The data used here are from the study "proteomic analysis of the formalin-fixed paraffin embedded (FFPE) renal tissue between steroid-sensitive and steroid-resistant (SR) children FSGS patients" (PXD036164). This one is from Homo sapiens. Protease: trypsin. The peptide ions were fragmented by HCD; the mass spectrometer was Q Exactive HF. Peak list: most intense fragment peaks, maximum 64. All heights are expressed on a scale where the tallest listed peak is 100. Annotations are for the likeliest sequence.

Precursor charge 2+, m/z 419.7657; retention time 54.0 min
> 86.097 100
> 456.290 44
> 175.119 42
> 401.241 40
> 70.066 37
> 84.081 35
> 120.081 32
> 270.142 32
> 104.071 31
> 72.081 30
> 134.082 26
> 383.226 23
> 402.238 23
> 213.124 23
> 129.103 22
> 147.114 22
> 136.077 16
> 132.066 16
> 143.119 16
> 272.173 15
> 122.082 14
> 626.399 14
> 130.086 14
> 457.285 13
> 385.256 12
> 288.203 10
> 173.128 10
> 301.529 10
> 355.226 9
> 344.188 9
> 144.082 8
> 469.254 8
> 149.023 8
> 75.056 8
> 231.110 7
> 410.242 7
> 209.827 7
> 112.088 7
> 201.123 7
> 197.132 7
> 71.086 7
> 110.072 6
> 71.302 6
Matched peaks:
175.119	y1 +R
272.173	y2 +P
385.256	y3 +L
456.290	y4 +A
626.399	y6 +GL
213.124	b2 +[Formyl]-LA
270.142	b3 +G
383.226	b4 +L
70.066	immonium P
86.097	immonium L/I
112.088	immonium R-NH3
Sequence: [Formyl]-LAGLALPR
Probability correct: 0.90
Also possible: none close
Mods: formylation on the N-terminus
Elemental formula: C38H67N11O10
Calculated monoisotopic mass: 837.5072 Da
Mass error: +11.4 ppm
Intensity explained: 42%
Cleavages seen: 6 of 7
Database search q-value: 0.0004
Protein: Dual specificity protein phosphatase 23 (DUSP23, Q9BVJ7)
Protein positions: 16-23
Taxon: Homo sapiens
Measured neutral mass: 837.517 Da